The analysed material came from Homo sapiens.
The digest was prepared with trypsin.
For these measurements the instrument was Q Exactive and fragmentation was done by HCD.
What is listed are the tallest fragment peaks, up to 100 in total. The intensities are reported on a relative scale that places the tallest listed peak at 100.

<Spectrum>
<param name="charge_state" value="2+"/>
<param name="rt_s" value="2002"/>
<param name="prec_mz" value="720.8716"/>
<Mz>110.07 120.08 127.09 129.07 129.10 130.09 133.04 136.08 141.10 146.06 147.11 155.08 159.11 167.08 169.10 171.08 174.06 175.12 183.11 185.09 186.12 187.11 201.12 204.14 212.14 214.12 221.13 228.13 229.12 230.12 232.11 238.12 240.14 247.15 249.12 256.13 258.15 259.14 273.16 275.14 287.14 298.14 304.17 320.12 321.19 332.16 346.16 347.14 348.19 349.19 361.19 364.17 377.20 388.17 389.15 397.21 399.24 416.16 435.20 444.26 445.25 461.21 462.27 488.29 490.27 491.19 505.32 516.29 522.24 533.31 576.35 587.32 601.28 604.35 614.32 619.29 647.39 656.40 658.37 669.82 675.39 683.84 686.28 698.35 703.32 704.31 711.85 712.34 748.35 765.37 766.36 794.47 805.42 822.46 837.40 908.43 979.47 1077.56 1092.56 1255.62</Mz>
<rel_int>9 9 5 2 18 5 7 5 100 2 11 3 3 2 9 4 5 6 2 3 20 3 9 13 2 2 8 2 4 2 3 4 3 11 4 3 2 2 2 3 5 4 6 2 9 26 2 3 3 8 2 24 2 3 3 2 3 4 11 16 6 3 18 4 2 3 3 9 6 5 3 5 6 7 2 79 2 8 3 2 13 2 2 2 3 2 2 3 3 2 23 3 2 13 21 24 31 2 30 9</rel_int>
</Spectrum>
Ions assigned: y(1)+ (147.11), y(2)+ (204.14), y(3)+ (364.17), y(4)+ (435.20), y(5)+ (522.24), y(6)+ (619.29), y(7)+ (766.36), y(8)+ (837.40), y(9)+ (908.43), y(10)+ (979.47), y(11)+ (1092.56), y(12)+ (1255.62), b(1)+ (186.12), b(2)+ (349.19), b(3)+ (462.27), b(4)+ (533.31), b(5)+ (604.35), b(6)+ (675.39), b(7)+ (822.46), y(1)-H2O+ (129.10), y(1)-NH3+ (130.09), y(2)-NH3+ (187.11), y(3)-H2O+ (346.16), y(3)-NH3+ (347.14), y(6)-H2O+ (601.28), y(7)-H2O+ (748.35), b(2)-NH3+ (332.16), b(3)-H2O+ (444.26), b(3)-NH3+ (445.25), b(4)-NH3+ (516.29), b(5)-NH3+ (587.32), b(7)-NH3+ (805.42), a(2)+ (321.19), a(4)+ (505.32), a(5)+ (576.35), a(6)+ (647.39), internal PS-H2O (167.08), internal PS (185.09), internal AAA (214.12), internal PSA-H2O (238.12), internal PSA (256.13), internal YLA (348.19), internal AAAF (361.19), internal PSAC(cam) (416.16), F immonium (120.08), C(cam) immonium (133.04), Y immonium (136.08)
Peptide: (cam)-KYLAAAFPSAC(cam)GK 80% / K(cam)YLAAAFPSAC(cam)GK 10%
Protein match: Phosphoenolpyruvate carboxykinase, cytosolic [GTP] (PCK1, P35558); Location: 278-290